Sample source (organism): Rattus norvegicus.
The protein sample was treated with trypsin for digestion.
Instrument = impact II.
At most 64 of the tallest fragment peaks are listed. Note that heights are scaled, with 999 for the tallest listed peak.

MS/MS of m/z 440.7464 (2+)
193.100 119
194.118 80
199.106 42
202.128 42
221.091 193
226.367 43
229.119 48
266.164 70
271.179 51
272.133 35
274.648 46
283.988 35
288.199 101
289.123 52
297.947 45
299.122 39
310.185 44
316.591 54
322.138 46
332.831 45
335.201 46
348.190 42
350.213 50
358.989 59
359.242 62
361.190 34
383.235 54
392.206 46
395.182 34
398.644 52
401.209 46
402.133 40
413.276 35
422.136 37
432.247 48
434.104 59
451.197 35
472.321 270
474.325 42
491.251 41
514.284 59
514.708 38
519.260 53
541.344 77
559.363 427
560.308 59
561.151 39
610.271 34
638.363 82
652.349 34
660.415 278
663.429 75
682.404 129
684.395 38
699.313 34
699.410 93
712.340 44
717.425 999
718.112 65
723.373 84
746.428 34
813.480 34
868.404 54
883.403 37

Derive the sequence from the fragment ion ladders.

The neutral mass of the precursor (m/z 440.7464, 2+) is 879.478 Da.

y series, C-terminal residue first, counted from water plus a proton (19.018):
y2 288.199: +269.181 = a gap that fits L/I + R (order open)
y3 359.242: +71.043 = A
y4 472.321: +113.079 = L/I
y5 559.363: +87.042 = S
y6 660.415: +101.052 = T
y7 717.425: +57.010 = G
MH+ minus the last y ion: 163.06 = Y

Series: b; read from: N-terminus; start: a proton (1.007):
b2 221.091: +220.084 = a gap that fits G + Y (order open)
b3 322.138: +101.047 = T

Reading, N- to C-terminus: YGTSLA{269.181} (unresolved stretches are given as masses). Each L may be isoleucine.

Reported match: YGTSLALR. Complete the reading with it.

LR weighs 269.185, for the gap of 269.181.
The whole peptide comes to 879.481 Da, against 879.478 measured.

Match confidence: confident, 99%
Peak annotations:
  193.100 a(2)
  221.091 b(2)
  271.179 y(2)-NH3
  288.199 y(2)
  322.138 b(3)
  350.213 y(7)-H2O²⁺
  359.242 y(3)
  472.321 y(4)
  541.344 y(5)-H2O
  559.363 y(5)
  660.415 y(6)
  699.410 y(7)-H2O
  717.425 y(7)